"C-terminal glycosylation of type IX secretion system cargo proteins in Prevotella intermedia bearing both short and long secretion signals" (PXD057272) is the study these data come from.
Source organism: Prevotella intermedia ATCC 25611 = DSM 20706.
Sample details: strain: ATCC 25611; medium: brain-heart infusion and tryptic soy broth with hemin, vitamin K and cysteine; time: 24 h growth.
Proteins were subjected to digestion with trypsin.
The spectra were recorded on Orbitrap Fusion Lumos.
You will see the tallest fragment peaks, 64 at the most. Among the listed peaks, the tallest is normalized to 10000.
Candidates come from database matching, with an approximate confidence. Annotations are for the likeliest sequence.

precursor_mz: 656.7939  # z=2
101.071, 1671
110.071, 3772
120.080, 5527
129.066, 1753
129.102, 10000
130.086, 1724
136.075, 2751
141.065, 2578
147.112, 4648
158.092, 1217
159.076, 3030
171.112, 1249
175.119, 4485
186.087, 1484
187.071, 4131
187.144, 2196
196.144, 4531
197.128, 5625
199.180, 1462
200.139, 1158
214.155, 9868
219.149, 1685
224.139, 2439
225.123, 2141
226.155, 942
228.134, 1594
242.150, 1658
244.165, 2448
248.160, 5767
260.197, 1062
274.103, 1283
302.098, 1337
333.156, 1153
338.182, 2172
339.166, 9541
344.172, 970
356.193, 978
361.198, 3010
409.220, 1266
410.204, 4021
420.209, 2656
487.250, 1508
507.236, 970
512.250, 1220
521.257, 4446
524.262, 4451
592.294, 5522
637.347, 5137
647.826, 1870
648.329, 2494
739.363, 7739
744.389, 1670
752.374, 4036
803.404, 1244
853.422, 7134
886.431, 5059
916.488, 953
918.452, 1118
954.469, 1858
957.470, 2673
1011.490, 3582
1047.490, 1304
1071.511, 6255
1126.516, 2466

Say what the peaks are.
y1 +R (175.119), y2 +W (361.198), y3 +Y (524.262), y4 +L (637.347), y5 +D (752.374), y6 +T (853.422), y7 +T (954.469), y8 +G (1011.490), y9 +D (1126.516), b2 +AD (187.071), b3 +D (302.098), y1-NH3 (158.092), y2-NH3 (344.172), y3-NH3 (507.236), a2 (159.076), a3 (274.103), immonium Y (136.075)

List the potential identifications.
1. ADDGTTDLYWR: 99%
Likely interfering peptide: QINAFFATGDTK, 2+, precursor 656.83. Ions: y1 (147.112), b2 (242.150), y2 (248.160), b3 (356.193), y4 (420.209), y5 (521.257), y6 (592.294), y7 (739.363), y8 (886.431), y9 (957.470), y10 (1071.511)